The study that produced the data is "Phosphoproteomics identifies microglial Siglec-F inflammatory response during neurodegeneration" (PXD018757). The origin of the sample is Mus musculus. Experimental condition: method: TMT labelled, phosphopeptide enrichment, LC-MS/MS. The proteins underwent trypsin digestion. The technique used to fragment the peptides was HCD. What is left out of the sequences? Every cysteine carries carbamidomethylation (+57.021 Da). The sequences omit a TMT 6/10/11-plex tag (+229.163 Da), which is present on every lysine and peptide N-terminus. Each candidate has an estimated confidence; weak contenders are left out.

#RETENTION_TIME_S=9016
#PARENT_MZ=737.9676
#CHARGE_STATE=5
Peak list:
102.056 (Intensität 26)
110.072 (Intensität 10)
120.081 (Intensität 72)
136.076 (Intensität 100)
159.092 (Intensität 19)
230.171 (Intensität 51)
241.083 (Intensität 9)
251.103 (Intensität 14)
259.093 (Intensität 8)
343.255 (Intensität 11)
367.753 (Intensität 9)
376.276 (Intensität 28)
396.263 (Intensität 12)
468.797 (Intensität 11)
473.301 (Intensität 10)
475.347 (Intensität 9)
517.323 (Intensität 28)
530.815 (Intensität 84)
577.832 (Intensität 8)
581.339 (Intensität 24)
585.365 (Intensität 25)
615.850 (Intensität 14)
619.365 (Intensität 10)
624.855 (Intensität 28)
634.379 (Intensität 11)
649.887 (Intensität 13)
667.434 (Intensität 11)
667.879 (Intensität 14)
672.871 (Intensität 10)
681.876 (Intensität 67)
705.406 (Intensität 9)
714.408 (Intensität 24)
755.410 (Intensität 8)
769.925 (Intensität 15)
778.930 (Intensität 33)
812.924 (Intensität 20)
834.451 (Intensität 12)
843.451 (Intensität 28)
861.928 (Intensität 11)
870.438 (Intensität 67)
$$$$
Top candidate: FKGPGDTSNFDDYEEEEIRVS(ph)INEK (confidence 0.99)
Mass error: +5.7 ppm | Share of listed intensity explained: 81% | Species: Mus musculus | Measured neutral mass: 3684.802 Da | Residues the ladder does not order: F1-K2, P4-G5, Y13-I22, N23-E24
Peaks accounted for:
376.276 → y1
619.365 → y3
367.753 → b2++
396.263 → b3++
473.301 → b5++
530.815 → b6++
581.339 → b7++
624.855 → b8++
681.876 → b9++
755.410 → b10++
812.924 → b11++
870.438 → b12++
585.365 → y8-H3PO4++
649.887 → y9-H3PO4++
714.408 → y10-H3PO4++
778.930 → y11-H3PO4++
843.451 → y12-H3PO4++
615.850 → b8-H2O++
672.871 → b9-H2O++
861.928 → b12-NH3++
241.083 → int. EE-H2O
259.093 → int. EE
102.056 → imm. E
120.081 → imm. F
136.076 → imm. Y
230.171 → whole tag